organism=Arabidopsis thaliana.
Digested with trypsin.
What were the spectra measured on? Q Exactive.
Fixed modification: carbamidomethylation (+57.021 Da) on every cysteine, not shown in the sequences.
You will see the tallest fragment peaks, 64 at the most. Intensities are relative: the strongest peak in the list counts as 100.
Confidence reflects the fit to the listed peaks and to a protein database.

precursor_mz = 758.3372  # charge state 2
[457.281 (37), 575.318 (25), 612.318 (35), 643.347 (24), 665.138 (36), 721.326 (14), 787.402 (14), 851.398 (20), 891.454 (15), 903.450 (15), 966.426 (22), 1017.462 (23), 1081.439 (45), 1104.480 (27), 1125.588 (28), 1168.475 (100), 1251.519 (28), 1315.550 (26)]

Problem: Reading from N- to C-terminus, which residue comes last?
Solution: Residue: lysine (K).

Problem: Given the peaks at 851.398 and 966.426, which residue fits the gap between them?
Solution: The two peaks differ by 115.028; this matches aspartate (D), residue mass 115.027.

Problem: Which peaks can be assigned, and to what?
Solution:
m/z 575.318: y5
m/z 851.398: y7 +M(+15.99)E
m/z 966.426: y8 +D
m/z 1081.439: y9 +D
m/z 1168.475: y10 +S
m/z 1315.550: y11 +F
m/z 787.402: y7-CH4SO
m/z 1104.480: y10-CH4SO

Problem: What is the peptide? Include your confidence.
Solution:
1. LSFSDDM(+15.99)ESNLNK | firm, 99%